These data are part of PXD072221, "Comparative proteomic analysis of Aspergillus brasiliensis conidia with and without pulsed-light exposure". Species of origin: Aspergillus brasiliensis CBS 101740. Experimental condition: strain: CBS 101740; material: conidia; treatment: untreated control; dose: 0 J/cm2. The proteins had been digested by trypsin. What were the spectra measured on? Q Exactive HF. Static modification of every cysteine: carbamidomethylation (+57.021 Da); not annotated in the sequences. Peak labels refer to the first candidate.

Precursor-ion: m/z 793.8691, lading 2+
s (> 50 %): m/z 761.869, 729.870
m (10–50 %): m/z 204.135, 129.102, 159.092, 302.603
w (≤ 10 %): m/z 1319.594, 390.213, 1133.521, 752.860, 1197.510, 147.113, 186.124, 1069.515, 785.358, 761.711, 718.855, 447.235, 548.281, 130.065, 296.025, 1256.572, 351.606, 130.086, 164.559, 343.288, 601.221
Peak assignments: y1-H2O = 129.102; y1-NH3 = 130.086; y1 = 147.113; immonium W = 159.092; y2-H2O = 186.124; y2 = 204.135; y3 = 390.213; y4 = 447.235; y5 = 548.281; p-CH4SO^2 = 761.869; p-NH3^2 = 785.358; b11-CH4SO = 1133.521
First choice: SGTLREM[Oxidation]TM[Oxidation]TGWGK
How sure: highly likely
Modified residues: oxidation on M7 and oxidation on M9 | Chemical formula: C65H107N19O23S2 | Calculated mass: 1585.7229 Da | Protein match: Nephrocystin 3-like N-terminal domain-containing protein (ASPBRDRAFT_162737, A0A1L9U5M6) | Observed mass: 1585.724 Da